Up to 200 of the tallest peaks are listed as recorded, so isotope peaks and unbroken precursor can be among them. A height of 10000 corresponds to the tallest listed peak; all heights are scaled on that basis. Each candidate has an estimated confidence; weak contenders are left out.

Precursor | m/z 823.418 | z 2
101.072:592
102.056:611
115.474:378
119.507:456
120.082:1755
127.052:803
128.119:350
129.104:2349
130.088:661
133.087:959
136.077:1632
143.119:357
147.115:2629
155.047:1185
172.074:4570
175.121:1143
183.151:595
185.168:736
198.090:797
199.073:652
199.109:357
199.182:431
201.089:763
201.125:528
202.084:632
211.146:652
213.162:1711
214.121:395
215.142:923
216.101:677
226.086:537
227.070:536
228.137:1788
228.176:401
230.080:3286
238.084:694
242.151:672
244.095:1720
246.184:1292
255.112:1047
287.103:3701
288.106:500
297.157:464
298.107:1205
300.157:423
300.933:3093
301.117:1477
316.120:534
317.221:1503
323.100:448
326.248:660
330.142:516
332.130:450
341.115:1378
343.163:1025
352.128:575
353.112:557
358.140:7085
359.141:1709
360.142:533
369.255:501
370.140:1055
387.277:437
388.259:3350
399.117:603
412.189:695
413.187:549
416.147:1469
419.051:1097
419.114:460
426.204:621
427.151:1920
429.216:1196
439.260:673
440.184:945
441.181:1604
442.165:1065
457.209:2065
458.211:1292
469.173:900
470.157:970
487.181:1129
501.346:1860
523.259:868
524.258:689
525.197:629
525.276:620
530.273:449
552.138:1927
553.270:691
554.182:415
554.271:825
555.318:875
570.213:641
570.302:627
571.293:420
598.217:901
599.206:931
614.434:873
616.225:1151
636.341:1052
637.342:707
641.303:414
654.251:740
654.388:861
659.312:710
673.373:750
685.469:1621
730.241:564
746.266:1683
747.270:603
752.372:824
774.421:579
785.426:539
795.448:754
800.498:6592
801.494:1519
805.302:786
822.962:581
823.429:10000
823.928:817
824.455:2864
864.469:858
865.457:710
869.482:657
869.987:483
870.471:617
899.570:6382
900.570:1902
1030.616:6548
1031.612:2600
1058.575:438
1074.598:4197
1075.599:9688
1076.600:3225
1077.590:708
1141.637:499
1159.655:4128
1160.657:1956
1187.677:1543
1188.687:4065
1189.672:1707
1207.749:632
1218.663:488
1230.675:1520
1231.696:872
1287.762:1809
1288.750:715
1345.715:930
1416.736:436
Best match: GNT(fo)DAEMVDALIAAVK
Confidence in the match: good, 90%
PTMs: formylation on T3; Monoisotopic mass: 1644.8029 Da; Matched intensity: 34%; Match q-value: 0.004; Protein: Aldehyde-alcohol dehydrogenase (adhE, A0AB35G039); Measured neutral mass: 1644.821 Da; Residues the ladder does not order: G1-N2
Marked peaks: 147.12 [y1 +K] | 246.18 [y2 +V] | 317.22 [y3 +A] | 388.26 [y4 +A] | 501.35 [y5 +I] | 614.43 [y6 +L] | 685.47 [y7 +A] | 800.50 [y8 +D] | 899.57 [y9 +V] | 1030.62 [y10 +M] | 1159.66 [y11 +E] | 1230.68 [y12 +A] | 1345.72 [y13 +D] | 673.37 [y13^2] | 172.07 [b2 +GN] | 301.12 [b3 +T(fo)] | 416.15 [b4 +D] | 487.18 [b5 +A] | 616.23 [b6 +E] | 129.10 [y1-H2O] | 130.09 [y1-NH3] | 228.18 [y2-H2O] | 1141.64 [y11-H2O] | 155.05 [b2-NH3] | 399.12 [b4-NH3] | 469.17 [b5-H2O] | 470.16 [b5-NH3] | 598.22 [b6-H2O] | 599.21 [b6-NH3] | 730.24 [b7-NH3] | 242.15 [int AAV] | 298.11 [int T(fo)DA-H2O] | 300.16 [int DAL] | 316.12 [int T(fo)DA] | 332.13 [int AEM] | 369.26 [int ALIA] | 102.06 [imm(E)] | 900.57 [y9+i] | 1031.61 [y10+i] | 1160.66 [y11+i]

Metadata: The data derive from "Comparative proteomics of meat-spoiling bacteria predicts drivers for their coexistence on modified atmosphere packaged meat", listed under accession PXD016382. Conditions of this sample: material: bacterial cells; medium: meat simulation medium; time: exponential growth phase. Digestion protease: trypsin. Fragmentation: HCD; instrument: Q Exactive HF-X.